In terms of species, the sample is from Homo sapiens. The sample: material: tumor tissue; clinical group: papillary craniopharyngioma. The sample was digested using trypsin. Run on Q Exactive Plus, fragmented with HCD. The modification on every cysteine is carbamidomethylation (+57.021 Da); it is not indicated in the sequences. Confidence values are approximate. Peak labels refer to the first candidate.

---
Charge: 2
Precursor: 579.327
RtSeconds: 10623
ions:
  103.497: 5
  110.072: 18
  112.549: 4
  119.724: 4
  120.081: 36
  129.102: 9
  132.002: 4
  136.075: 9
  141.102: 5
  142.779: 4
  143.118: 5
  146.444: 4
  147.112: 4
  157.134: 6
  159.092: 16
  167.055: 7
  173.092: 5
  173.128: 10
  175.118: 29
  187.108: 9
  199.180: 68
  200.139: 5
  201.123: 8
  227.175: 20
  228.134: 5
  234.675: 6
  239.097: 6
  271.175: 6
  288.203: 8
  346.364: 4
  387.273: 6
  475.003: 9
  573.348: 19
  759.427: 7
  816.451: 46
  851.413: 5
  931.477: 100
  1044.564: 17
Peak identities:
| m/z | ion |
|---|---|
| 175.118 | y1+ |
| 288.203 | y2+ |
| 387.273 | y3+ |
| 573.348 | y4+ |
| 759.427 | y5+ |
| 816.451 | y6+ |
| 931.477 | y7+ |
| 1044.564 | y8+ |
| 227.175 | b2+ |
| 271.175 | y2-NH3+ |
| 199.180 | a2+ |
| 159.092 | imm(W) |
Assignment: LLDGWWVIR
How sure: 0.99
Elemental formula: C57H84N14O12; Intensity explained: 64%; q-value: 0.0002; Order taken from the database: none